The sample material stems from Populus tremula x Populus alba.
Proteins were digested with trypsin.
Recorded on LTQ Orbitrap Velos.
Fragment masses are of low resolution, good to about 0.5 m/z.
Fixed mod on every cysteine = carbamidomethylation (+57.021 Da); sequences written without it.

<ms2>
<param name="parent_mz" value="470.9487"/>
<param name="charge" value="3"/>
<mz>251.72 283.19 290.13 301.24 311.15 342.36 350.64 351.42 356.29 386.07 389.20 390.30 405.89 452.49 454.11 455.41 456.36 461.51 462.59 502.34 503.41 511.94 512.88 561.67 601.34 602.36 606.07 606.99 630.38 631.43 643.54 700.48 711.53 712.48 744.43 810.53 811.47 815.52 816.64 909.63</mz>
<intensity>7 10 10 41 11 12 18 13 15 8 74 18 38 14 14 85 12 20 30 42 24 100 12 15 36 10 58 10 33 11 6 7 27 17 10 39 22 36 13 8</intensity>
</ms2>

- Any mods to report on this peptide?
  No, nothing to report.

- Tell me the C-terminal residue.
  R (arginine).

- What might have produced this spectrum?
  SLGKEPVVVLVDR
Certainty: high
Next best: -

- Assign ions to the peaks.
  511.94: b10 2+
455.41: b9 2+
389.20: y3
606.07: y11 2+
502.34: y4
301.24: y5 2+
810.53: b8
405.89: b8 2+
601.34: y5
711.53: b7
811.47: b8 iso1
390.30: y3 iso1
350.64: y6 2+
356.29: b7 2+
561.67: b11 2+
290.13: y2
602.36: y5 iso1
909.63: b9
251.72: y4 2+
700.48: y6

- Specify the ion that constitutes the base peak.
  m/z 511.94 is b10 2+: the first 10 residues (SLGKEPVVVL), charge 2+.

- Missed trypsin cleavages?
  Missed after K4; count 1.